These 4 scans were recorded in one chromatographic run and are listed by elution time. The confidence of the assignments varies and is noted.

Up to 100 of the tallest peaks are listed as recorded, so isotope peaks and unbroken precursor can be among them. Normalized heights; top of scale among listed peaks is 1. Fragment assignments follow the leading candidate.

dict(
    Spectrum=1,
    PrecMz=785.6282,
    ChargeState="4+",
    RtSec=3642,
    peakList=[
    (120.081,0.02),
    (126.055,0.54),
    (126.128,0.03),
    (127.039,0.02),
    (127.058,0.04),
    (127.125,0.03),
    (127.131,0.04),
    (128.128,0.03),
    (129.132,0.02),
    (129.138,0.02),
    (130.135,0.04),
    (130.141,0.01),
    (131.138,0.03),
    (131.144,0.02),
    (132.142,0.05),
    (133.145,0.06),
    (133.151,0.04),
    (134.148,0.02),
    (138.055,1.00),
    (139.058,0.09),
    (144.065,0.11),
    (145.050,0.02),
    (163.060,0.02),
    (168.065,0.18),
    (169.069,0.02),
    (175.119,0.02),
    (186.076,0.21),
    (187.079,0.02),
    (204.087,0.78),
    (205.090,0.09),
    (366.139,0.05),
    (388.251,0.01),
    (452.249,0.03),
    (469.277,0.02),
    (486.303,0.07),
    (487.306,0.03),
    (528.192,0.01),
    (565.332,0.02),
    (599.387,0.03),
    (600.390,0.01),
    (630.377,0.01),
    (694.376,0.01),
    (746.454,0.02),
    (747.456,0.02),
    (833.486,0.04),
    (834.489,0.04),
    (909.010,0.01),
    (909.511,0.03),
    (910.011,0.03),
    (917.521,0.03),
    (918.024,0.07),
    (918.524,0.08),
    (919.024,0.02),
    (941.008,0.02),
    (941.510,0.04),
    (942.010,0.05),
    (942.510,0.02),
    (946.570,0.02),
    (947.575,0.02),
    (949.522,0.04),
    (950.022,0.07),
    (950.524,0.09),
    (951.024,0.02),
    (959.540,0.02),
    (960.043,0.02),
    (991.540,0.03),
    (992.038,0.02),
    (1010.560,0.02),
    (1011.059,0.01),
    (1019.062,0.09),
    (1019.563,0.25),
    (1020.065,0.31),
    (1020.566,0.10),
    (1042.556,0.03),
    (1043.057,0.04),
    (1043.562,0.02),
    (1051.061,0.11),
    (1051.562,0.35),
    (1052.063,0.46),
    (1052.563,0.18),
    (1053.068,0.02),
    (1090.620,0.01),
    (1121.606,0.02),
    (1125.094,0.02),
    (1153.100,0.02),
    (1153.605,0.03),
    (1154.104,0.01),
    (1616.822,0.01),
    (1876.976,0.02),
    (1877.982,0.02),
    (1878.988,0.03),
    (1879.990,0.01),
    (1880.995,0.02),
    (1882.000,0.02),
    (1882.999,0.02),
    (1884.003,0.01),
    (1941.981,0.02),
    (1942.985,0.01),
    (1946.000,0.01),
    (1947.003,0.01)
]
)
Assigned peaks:
175.119: y(1)
486.303: y(4)
599.387: y(5)
746.454: y(6)
833.486: y(7)
946.570: y(8)
1090.620: y(10)
452.249: b(1)
565.332: b(2)
694.376: b(3)
469.277: y(4)-NH3
630.377: b(3)-CH4SO
138.055: HexNAc fragment oxonium
144.065: HexNAc fragment oxonium
168.065: HexNAc-2H2O oxonium
186.076: HexNAc-H2O oxonium
204.087: HexNAc oxonium
366.139: HexHexNAc oxonium
528.192: Hex2HexNAc oxonium
949.522: Y0^2
1051.061: Y1^2
120.081: immonium F
126.128: reporter
127.125: reporter
127.131: reporter
128.128: reporter
129.132: reporter
129.138: reporter
130.135: reporter
130.141: reporter
131.138: reporter
131.144: reporter
132.142: reporter
133.145: reporter
133.151: reporter
134.148: reporter
139.058: HexNAc fragment oxonium isotope
169.069: HexNAc-2H2O oxonium isotope
187.079: HexNAc-H2O oxonium isotope
205.090: HexNAc oxonium isotope
487.306: y(4) isotope
600.390: y(5) isotope
747.456: y(6) isotope
834.489: y(7) isotope
947.575: y(8) isotope
950.022: Y0^2 isotope
950.524: Y0^2 2nd isotope
951.024: Y0^2 3rd isotope
Sequence: (+304.21)-M(+15.99)IENGSLSFLPTLR carrying about 1241 Da of N-glycan of unsettled composition, 90%
Measured neutral mass: 3138.484 Da

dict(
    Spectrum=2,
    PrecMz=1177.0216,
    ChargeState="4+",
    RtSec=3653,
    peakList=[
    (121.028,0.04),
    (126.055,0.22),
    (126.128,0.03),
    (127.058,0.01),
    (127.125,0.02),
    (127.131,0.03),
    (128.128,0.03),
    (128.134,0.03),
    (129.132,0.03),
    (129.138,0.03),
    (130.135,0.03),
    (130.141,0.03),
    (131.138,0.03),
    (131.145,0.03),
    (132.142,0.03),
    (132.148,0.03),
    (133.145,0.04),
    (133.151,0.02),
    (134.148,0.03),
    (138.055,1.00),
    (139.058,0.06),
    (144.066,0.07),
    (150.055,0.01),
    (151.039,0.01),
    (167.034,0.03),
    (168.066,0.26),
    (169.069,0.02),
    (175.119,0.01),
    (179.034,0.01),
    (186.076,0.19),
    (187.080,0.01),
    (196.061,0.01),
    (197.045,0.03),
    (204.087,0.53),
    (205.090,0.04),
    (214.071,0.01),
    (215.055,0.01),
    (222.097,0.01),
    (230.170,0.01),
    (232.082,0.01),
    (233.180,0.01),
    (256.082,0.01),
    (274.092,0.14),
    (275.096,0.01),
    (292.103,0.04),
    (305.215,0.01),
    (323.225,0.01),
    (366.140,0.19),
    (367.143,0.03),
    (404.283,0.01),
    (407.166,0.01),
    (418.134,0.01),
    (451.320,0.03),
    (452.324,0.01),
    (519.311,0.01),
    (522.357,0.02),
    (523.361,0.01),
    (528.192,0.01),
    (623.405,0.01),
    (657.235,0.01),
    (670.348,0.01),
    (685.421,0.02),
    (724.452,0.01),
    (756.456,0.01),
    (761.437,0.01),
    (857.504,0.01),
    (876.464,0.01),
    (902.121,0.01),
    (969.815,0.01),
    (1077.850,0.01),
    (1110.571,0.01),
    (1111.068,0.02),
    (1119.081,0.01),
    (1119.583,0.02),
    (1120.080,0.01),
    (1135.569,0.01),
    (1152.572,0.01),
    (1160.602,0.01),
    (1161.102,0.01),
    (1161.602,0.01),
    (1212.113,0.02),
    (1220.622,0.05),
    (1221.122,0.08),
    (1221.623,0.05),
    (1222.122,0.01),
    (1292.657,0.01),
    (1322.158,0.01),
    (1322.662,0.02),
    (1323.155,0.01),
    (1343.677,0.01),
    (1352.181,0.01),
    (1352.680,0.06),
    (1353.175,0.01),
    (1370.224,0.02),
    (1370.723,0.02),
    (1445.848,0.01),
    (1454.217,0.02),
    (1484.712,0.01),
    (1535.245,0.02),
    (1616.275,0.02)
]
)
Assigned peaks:
451.320: y(1)
522.357: y(2)
685.421: y(3)
876.464: b(5)
138.055: HexNAc fragment oxonium
144.066: HexNAc fragment oxonium
168.066: HexNAc-2H2O oxonium
186.076: HexNAc-H2O oxonium
204.087: HexNAc oxonium
366.140: HexHexNAc oxonium
528.192: Hex2HexNAc oxonium
1119.081: Y0^2
1220.622: Y1^2
305.215: tag ion
126.128: reporter
127.125: reporter
127.131: reporter
128.128: reporter
128.134: reporter
129.132: reporter
129.138: reporter
130.135: reporter
130.141: reporter
131.138: reporter
131.145: reporter
132.142: reporter
132.148: reporter
133.145: reporter
133.151: reporter
134.148: reporter
139.058: HexNAc fragment oxonium isotope
169.069: HexNAc-2H2O oxonium isotope
187.080: HexNAc-H2O oxonium isotope
205.090: HexNAc oxonium isotope
367.143: HexHexNAc oxonium isotope
452.324: y(1) isotope
523.361: y(2) isotope
1119.583: Y0^2 isotope
1120.080: Y0^2 2nd isotope
1221.122: Y1^2 isotope
1221.623: Y1^2 2nd isotope
1222.122: Y1^2 3rd isotope
Sequence: (+304.21)-VDLEDFENNTAYAK(+304.21) plus an N-glycan near 2467 Da; its composition is open, taking the precursor as the M+1 isotope peak, 90%
Measured neutral mass: 4704.057 Da

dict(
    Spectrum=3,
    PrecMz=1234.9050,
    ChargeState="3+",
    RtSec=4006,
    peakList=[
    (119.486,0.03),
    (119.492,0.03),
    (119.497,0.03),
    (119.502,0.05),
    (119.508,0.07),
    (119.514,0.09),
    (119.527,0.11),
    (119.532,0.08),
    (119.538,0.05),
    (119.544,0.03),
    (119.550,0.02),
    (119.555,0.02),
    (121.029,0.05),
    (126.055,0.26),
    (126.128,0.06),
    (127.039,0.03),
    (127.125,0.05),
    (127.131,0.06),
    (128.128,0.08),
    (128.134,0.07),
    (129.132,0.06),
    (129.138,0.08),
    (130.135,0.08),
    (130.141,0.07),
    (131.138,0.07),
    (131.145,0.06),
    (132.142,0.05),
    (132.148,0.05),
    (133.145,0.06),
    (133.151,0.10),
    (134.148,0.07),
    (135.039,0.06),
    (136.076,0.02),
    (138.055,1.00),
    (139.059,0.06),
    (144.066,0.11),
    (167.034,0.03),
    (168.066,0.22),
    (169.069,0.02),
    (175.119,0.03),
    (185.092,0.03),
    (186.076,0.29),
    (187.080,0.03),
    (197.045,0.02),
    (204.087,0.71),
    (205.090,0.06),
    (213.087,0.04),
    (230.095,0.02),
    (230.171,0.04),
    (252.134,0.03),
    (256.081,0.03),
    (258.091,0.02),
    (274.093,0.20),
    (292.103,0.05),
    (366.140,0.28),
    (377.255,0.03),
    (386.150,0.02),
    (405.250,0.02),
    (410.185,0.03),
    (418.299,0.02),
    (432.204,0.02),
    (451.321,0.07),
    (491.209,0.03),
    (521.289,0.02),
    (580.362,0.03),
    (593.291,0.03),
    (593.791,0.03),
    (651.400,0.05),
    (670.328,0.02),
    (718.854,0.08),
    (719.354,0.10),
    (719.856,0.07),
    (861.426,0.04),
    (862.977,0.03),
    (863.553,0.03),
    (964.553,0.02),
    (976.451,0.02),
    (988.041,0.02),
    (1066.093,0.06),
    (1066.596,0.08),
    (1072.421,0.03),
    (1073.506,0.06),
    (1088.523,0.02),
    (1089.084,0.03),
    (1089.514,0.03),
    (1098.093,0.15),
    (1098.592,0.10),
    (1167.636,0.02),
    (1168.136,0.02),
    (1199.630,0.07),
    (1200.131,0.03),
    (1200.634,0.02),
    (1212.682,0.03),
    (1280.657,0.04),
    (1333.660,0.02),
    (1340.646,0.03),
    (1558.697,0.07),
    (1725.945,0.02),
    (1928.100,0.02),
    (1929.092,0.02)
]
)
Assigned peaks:
451.321: y(1)
580.362: y(2)
651.400: y(3)
863.553: y(5)
1212.682: y(8)
138.055: HexNAc fragment oxonium
144.066: HexNAc fragment oxonium
168.066: HexNAc-2H2O oxonium
186.076: HexNAc-H2O oxonium
204.087: HexNAc oxonium
274.093: NeuAc-H2O oxonium
292.103: NeuAc oxonium
366.140: HexHexNAc oxonium
1098.093: Y1^2
1199.630: Y2^2
1280.657: Y3^2
126.128: reporter
127.125: reporter
127.131: reporter
128.128: reporter
128.134: reporter
129.132: reporter
129.138: reporter
130.135: reporter
130.141: reporter
131.138: reporter
131.145: reporter
132.142: reporter
132.148: reporter
133.145: reporter
133.151: reporter
134.148: reporter
139.059: HexNAc fragment oxonium isotope
169.069: HexNAc-2H2O oxonium isotope
187.080: HexNAc-H2O oxonium isotope
205.090: HexNAc oxonium isotope
1098.592: Y1^2 isotope
1200.131: Y2^2 isotope
1200.634: Y2^2 2nd isotope
Sequence: (+304.21)-N(+1710.60)M(+15.99)TLFSDLVAEK(+304.21), 90%
Molecular formula: C141[13C]14H254N20[15N]4O75S; Measured neutral mass: 3701.693 Da

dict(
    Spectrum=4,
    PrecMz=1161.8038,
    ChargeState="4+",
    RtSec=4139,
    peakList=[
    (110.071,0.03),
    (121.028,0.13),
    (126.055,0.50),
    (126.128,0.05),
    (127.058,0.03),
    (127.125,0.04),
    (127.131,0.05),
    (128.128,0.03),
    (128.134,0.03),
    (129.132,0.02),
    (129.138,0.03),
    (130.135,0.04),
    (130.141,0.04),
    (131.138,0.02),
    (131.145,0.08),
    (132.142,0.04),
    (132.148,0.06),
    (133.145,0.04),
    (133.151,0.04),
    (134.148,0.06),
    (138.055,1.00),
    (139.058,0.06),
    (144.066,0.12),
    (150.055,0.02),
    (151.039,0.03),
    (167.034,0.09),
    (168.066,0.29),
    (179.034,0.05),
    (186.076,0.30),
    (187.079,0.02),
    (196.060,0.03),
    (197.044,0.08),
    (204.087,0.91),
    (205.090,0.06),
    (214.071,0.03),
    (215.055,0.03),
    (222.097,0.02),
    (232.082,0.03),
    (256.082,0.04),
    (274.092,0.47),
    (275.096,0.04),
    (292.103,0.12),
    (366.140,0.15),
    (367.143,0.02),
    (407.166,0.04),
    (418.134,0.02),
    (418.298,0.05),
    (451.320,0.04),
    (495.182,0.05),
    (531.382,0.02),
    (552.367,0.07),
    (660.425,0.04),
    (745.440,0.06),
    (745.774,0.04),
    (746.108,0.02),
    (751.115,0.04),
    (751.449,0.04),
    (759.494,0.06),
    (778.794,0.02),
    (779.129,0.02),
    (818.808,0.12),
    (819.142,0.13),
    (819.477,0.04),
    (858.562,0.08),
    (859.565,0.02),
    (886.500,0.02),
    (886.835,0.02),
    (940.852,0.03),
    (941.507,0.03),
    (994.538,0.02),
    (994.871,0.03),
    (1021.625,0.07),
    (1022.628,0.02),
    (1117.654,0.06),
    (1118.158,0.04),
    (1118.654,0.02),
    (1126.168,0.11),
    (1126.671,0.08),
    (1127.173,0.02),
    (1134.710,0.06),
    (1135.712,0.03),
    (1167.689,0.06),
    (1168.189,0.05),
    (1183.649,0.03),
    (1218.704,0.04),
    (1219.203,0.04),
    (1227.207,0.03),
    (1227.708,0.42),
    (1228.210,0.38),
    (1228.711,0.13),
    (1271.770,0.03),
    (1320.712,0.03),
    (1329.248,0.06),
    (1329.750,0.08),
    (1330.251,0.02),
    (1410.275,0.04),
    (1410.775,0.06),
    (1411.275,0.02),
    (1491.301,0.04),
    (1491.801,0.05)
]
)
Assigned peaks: -
Sequence: unknown
Measured neutral mass: 4643.186 Da

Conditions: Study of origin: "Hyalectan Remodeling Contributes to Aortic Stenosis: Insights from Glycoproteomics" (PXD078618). Source species: Homo sapiens. Guanidine HCl extracts of valve leaflets; reduction, alkylation, trypsin/LysC digestion, C18 cleanup, TMTpro 16plex labelling, HILIC-Z glycopeptide enrichment into 16 fractions; nanoLC C18 on Orbitrap Ascend with HCD-alt-EThcD. Conditions of this sample: material: aortic valve leaflet; extract: guanidine HCl extract, glycopeptide enriched (HILIC-Z); multiplexed groups: control valve, noncalcified and calcified regions of diseased valve, pooled reference. The digest was prepared with trypsin. Fragmentation by HCD; spectra measured on Orbitrap Ascend.